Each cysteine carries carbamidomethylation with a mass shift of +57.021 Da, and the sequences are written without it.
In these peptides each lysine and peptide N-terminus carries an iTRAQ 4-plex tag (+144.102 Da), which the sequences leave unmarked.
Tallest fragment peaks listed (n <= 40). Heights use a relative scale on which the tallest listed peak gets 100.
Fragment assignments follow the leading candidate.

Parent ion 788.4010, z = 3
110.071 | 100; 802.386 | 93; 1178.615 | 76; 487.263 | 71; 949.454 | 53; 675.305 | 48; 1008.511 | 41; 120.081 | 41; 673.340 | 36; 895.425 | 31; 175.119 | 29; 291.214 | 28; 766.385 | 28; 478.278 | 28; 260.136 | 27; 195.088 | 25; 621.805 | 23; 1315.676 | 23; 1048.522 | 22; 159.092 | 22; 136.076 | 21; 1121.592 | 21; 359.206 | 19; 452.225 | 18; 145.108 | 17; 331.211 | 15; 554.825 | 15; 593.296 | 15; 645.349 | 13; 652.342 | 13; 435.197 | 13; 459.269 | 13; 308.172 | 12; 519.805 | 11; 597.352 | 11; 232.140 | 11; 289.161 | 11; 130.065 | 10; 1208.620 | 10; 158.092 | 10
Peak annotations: 175.119 is y1 +R; 232.140 is y2 +G; 289.161 is y3 +G; 452.225 is y4 +Y; 652.342 is y6 +SI; 766.385 is y7 +N; 895.425 is y8 +E; 1008.511 is y9 +L; 1121.592 is y10 +L; 1178.615 is y11 +G; 1315.676 is y12 +H; 260.136 is b1 +D; 359.206 is b2 +V; 487.263 is b3 +Q; 673.340 is b4 +W; 802.386 is b5 +E; 949.454 is b6 +F; 1048.522 is b7 +V; 593.296 is b8^2 +H; 621.805 is b9^2 +G; 158.092 is y1-17; 435.197 is y4-17; 331.211 is a2; 459.269 is a3; 645.349 is a4; 195.088 is HG internal; 308.172 is HGL internal; 110.071 is imm. H; 120.081 is imm. F; 136.076 is imm. Y; 159.092 is imm. W; 145.108 is whole tag
Possible identities:
  DVQWEFVHGLLENSIYGGR: 99%
Molecular formula: C105[13C]3H159N28[15N]O31
Monoisotopic mass: 2362.1828 Da
Error: -0.7 ppm
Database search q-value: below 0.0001
Protein: Cytoplasmic dynein 2 heavy chain 1 (Dync2h1, Q45VK7)
Protein positions: 3911-3929
Organism: Mus musculus
Order taken from the database: S14-I15

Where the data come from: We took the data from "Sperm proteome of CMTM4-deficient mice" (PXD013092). Species: Mus musculus. Experimental condition: material: sperm; itraq mix: Cmtm4 knockout and wild type. The sample was digested using trypsin. Measurements were performed with Q Exactive as the instrument.